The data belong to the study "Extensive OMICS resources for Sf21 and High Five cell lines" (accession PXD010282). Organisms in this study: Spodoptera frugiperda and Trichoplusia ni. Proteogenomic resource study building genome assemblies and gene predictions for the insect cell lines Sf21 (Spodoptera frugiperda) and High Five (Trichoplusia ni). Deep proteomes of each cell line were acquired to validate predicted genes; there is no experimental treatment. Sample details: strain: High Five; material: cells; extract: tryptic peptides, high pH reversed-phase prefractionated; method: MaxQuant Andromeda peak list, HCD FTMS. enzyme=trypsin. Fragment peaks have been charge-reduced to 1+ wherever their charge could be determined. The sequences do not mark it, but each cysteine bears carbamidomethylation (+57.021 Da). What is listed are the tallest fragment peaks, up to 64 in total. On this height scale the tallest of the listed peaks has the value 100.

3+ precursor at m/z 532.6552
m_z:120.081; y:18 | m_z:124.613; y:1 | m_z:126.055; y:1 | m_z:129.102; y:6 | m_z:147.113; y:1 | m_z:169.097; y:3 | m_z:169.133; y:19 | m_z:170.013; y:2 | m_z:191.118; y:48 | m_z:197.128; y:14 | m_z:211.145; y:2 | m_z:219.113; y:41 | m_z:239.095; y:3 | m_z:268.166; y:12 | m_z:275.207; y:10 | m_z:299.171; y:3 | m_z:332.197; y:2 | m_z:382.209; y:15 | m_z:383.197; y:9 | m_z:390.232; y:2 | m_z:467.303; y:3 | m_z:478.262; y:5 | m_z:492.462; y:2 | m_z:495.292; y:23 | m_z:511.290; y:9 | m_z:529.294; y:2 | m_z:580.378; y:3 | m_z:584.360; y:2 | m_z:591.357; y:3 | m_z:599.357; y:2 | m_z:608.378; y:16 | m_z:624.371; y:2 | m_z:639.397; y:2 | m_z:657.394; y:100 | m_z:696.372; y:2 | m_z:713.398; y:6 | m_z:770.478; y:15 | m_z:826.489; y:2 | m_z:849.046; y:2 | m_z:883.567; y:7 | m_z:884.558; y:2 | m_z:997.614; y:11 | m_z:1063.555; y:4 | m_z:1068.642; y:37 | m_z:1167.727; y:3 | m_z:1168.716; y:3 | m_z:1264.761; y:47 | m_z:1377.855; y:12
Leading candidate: AFLPVANIIPAVDKK (99%)
Mods: none
Elemental formula: C76H126N18O19
Theoretical neutral mass: 1594.9447 Da
Precursor mass error: -0.6 ppm
Backbone bonds with an ion: 11 of 14
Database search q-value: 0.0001
From protein: Tetratricopeptide repeat protein 14 homolog isoform X1 (LOC113501475, A0A7E5WE39)
Location: 170-184
Order not shown by the fragments: A1-F2, P10-V12
Matched peaks:
y6 657.394
a2 191.118
y12 1264.761
b2 219.113
y10 1068.642
int PVANI 495.292
int PV-CO 169.133
imm(F) 120.081
int PVANII 608.378
y7 770.478
int PVAN 382.209
int PV 197.128
int PVA 268.166
y13 1377.855
y9 997.614
y2 275.207
int PAVDK 511.290
y8 883.567
b7 713.398
y1-H2O 129.102
int PA 169.097
int ANI 299.171
y3 390.232
b8 826.489
y12-NH3^2 624.371
y11^2 584.360
b3 332.197
int LP 211.145
b7-NH3 696.372
b6 599.357
y1 147.113